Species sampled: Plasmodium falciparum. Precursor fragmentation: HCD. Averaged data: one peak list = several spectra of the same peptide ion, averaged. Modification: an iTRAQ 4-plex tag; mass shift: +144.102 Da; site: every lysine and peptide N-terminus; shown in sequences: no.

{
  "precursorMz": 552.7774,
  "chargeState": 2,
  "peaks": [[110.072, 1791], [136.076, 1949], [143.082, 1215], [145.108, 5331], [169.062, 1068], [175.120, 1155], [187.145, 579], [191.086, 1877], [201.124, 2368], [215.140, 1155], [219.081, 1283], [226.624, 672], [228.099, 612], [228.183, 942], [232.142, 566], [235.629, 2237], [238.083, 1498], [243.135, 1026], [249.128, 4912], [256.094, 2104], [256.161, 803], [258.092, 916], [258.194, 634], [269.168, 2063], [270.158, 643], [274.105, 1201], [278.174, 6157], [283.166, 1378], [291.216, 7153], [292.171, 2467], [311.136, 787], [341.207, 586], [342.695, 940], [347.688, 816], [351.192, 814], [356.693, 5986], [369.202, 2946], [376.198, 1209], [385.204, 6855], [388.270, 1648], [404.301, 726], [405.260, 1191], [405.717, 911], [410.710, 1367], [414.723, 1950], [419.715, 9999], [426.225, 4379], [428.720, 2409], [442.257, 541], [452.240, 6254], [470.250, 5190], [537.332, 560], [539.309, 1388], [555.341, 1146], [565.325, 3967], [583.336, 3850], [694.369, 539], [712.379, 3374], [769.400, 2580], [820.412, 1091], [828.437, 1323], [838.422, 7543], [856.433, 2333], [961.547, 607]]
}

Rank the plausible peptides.
* SHTIEGSMV, probability 0.99

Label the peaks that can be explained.
  110.072 imm H
  145.108 whole tag
  187.145 internal-TI-CO
  191.086 internal-SM-CO
  215.140 internal-TI
  219.081 internal-SM
  232.142 b1
  243.135 internal-IE
  249.128 y2
  256.094 internal-EGS-H2O
  274.105 internal-EGS
  283.166 b4-H2O++
  292.171 b4++
  341.207 a2
  347.688 b5-H2O++
  351.192 b2-H2O
  356.693 b5++
  369.202 b2
  376.198 b6-H2O++
  385.204 b6++
  419.715 b7-H2O++
  428.720 b7++
  442.257 a3
  452.240 b3-H2O
  470.250 b3
  555.341 a4
  565.325 b4-H2O
  583.336 b4
  694.369 b5-H2O
  712.379 b5
  769.400 b6
  828.437 a7
  838.422 b7-H2O
  856.433 b7